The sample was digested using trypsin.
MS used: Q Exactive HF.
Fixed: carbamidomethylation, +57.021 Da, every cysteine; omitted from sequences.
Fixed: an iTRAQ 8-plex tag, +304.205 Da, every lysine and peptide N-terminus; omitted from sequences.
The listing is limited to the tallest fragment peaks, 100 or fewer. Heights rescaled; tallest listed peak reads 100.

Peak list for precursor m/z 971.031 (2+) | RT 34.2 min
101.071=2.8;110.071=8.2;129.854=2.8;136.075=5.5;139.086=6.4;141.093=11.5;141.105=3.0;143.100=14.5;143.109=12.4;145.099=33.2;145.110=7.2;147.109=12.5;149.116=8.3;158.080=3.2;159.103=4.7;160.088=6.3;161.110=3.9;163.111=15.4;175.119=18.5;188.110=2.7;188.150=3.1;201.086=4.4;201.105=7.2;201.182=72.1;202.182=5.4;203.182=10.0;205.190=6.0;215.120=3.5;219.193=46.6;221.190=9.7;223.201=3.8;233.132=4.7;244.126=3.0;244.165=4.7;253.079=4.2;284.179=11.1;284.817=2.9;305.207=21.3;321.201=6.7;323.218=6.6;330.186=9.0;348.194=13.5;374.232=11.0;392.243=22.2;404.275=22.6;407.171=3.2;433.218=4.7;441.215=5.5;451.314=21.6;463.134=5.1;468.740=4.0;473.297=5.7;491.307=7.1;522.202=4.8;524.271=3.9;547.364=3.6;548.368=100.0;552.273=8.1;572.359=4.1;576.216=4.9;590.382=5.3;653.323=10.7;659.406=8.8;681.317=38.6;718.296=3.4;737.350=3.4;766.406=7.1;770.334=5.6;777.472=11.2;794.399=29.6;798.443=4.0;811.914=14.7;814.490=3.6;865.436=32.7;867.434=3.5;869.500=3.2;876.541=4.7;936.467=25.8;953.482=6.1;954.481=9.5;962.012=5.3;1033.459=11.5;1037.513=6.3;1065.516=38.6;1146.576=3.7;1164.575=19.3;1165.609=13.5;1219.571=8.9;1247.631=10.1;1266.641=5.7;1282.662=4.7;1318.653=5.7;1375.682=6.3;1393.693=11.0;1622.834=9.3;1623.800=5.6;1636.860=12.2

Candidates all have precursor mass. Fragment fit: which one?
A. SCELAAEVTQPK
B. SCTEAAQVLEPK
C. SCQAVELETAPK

A - SCELAAEVTQPK. Number of matched b and y ions: 13 for A, 6 for B and 5 for C.

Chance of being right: 99%
Marked peaks: 451.31 (y1), 548.37 (y2), 777.47 (y4), 876.54 (y5), 392.24 (b1), 552.27 (b2), 681.32 (b3), 794.40 (b4), 865.44 (b5), 936.47 (b6), 1065.52 (b7), 1164.58 (b8), 1393.69 (b10), 659.41 (y3-NH3), 766.41 (y11-H2O^2+), 1146.58 (b8-H2O), 1247.63 (b9-H2O), 1375.68 (b10-H2O), 524.27 (a2), 653.32 (a3), 1037.51 (a7), 962.01 (precursor-H2O^2+), 101.07 (imm(Q))